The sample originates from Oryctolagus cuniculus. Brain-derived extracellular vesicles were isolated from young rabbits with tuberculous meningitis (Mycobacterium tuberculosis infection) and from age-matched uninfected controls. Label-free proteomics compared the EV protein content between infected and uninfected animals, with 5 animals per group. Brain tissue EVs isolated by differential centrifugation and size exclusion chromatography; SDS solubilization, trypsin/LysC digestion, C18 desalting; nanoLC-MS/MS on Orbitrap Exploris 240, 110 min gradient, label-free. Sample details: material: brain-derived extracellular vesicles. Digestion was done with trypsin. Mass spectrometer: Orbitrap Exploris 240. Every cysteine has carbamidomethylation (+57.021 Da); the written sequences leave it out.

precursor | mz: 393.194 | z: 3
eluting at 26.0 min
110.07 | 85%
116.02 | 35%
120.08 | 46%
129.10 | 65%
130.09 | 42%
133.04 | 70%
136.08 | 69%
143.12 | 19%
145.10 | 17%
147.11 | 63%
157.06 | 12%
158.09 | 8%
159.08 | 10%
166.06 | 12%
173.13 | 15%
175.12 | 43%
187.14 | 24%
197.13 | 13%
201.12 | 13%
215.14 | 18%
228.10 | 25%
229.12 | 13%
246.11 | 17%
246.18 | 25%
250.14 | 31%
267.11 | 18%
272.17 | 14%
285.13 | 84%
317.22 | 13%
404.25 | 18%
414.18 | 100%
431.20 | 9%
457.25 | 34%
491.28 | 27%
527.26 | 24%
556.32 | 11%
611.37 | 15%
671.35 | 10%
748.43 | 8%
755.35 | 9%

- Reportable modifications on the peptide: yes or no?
  Modifications to report: none.

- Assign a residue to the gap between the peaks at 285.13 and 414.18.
  The difference is 129.05, which corresponds to glutamate (E), residue mass 129.04.

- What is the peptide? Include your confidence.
  FHEICSSAVK [firm, 99%]

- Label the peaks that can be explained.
  147.11 = y1; 246.18 = y2; 317.22 = y3; 404.25 = y4; 491.28 = y5; 285.13 = b2; 414.18 = b3; 527.26 = b4; 129.10 = y1-H2O; 130.09 = y1-NH3; 159.08 = internal SA; 228.10 = internal SSA-H2O; 246.11 = internal SSA; 267.11 = internal HE; 110.07 = H immonium; 120.08 = F immonium; 133.04 = C(cam) immonium

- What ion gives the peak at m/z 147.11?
  That's y1 at m/z 147.11, in other words the last residue (K), charge 1+.

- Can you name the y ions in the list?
  y1, y2, y3, y4 and y5.